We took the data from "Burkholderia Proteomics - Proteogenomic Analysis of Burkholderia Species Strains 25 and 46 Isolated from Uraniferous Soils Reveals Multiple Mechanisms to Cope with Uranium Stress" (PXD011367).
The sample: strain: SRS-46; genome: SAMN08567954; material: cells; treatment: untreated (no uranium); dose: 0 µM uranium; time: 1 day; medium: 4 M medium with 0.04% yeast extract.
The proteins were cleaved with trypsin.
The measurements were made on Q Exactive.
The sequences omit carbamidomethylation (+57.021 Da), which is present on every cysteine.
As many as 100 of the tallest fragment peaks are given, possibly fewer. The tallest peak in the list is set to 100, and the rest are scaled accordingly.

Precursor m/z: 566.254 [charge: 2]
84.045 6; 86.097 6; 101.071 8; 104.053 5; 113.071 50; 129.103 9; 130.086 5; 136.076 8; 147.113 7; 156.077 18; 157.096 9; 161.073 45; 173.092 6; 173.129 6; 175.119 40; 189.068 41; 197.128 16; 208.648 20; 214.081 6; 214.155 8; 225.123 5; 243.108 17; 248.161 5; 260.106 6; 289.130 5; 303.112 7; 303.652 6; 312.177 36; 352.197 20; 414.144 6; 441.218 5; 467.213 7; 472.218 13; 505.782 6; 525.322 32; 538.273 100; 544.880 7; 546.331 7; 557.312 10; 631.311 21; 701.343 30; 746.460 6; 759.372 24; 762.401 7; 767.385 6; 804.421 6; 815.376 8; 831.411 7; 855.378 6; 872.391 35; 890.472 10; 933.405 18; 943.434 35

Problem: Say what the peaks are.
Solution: {"y_1+ +R": 175.119, "y_2+ +H": 312.177, "y_3+ +E": 441.218, "y_4+ +P": 538.273, "y_5+ +Y": 701.343, "y_6+ +N": 815.376, "y_7+ +G": 872.391, "y_8+ +A": 943.434, "y_8++": 472.218, "b_2+ +GM": 189.068, "b_3+ +A": 260.106, "y_7-NH3+": 855.378, "b_5-NH3+": 414.144, "a_2+": 161.073, "int(AGN)": 243.108, "immonium E-H2O": 84.045, "immonium M": 104.053, "immonium Y": 136.076}

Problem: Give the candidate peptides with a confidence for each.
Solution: GMAGNYPEHR
Confidence: 99%

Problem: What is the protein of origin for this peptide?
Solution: Elongation factor G (fusA, A0AAW3N1Z5, Burkholderia ubonensis), residues 74 to 83 (other genes whose proteins hold it: 1).

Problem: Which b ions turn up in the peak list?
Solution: b2 and b3.

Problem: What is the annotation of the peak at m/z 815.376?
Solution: The ion at m/z 815.376 is y_6+, corresponding to the last 6 residues (NYPEHR), charge 1+.